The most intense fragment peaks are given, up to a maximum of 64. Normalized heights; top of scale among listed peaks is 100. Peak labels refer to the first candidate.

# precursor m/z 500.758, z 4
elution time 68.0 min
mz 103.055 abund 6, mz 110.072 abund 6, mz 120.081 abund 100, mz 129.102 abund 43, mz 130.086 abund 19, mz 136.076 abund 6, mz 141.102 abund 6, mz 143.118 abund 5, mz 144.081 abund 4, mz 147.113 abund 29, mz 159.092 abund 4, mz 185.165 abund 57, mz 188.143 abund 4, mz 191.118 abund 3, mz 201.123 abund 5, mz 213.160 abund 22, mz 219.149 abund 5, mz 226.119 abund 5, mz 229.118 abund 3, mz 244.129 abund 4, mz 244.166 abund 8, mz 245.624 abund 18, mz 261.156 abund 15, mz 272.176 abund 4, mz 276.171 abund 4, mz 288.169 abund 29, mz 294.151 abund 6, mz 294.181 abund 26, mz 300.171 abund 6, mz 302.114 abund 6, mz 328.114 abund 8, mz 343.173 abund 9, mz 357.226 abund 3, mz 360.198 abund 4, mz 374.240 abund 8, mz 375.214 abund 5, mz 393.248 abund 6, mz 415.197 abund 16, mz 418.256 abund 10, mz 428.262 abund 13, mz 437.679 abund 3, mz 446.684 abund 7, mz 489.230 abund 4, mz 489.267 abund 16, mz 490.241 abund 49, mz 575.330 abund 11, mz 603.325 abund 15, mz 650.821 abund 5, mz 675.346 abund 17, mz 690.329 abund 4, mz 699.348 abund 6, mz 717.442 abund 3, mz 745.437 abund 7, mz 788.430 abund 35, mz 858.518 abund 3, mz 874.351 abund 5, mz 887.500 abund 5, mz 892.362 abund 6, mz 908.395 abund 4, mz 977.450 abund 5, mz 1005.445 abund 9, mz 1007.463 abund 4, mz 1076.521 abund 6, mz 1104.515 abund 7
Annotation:
ion	m/z
immonium F	120.08
y1-H2O	129.10
y1-NH3	130.09
y1	147.11
a2	191.12
b4++	245.62
y2-H2O	276.17
y2	294.18
internal ARD	343.17
b3	375.21
y3	393.25
b4	490.24
a5	575.33
b5	603.33
y10++	650.82
y11++	699.35
Interpretation: FARDIPEDRC(cam)FSIVFK - 90%
PTMs: carbamidomethylation on C10 | Monoisotopic mass: 1998.9986 Da | Share of listed intensity explained: 45% | Cleavages seen: 7 of 15 | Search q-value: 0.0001 | Organism: Mus musculus

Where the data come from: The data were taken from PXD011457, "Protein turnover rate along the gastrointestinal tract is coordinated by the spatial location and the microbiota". Taxonomy: Mus musculus. Recorded for this sample: fraction: SAX fraction pH 3. Digestion enzyme: trypsin. Precursors were fragmented using HCD.